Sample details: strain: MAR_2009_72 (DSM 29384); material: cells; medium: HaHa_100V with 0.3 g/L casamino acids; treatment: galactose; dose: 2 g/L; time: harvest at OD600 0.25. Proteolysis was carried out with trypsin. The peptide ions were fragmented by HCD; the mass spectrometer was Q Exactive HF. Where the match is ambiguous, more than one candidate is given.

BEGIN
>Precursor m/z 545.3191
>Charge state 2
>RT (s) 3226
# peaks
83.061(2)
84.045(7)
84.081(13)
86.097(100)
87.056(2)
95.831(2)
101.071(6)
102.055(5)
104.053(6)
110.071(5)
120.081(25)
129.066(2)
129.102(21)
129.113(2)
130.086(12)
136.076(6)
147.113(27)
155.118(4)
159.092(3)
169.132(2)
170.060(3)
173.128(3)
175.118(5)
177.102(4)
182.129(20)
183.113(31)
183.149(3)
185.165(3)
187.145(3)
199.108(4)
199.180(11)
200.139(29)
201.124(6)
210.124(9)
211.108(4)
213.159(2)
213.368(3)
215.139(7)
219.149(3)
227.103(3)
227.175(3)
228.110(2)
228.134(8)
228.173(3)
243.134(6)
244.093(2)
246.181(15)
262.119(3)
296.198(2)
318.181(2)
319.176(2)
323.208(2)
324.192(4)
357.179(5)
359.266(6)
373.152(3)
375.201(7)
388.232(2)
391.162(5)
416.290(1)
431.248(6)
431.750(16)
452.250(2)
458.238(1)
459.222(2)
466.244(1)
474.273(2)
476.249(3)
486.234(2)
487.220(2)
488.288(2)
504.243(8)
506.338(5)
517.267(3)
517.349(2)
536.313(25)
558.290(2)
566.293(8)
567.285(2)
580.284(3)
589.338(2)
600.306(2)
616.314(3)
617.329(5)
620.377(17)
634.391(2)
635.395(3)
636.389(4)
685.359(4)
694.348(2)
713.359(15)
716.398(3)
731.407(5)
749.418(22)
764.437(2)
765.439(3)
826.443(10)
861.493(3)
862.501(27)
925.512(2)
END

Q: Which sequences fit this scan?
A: QVLENFLVK
Certainty: 0.99

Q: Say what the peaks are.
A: immonium E-18 (84.045) | immonium K-17 (84.081) | immonium L/I (86.097) | immonium N (87.056) | a1 (101.071) | immonium E (102.055) | immonium F (120.081) | y1-18 (129.102) | y1-17 (130.086) | y1 (147.113) | internal VL-28 (185.165) | a2 (200.139) | b2-18 (210.124) | b2-17 (211.108) | internal VL (213.159) | internal LE-28 (215.139) | b2 (228.134) | y2-18 (228.173) | internal LE (243.134) | internal EN (244.093) | y2 (246.181) | internal NF (262.119) | b3-18 (323.208) | b3-17 (324.192) | internal LEN (357.179) | y3 (359.266) | internal ENF-18 (373.152) | internal NFL (375.201) | internal ENF (391.162) | y7(2+) (431.750) | b4-18 (452.250) | internal NFLV (474.273) | internal LENF (504.243) | y4 (506.338) | prec-18(2+) (536.313) | b5-18 (566.293) | y5 (620.377) | b6-18 (713.359) | y6-18 (731.407) | y6 (749.418) | b7-18 (826.443) | y7 (862.501) | b8-18 (925.512)

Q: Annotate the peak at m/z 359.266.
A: m/z 359.266 is y3: the last 3 residues (LVK), charge 1+.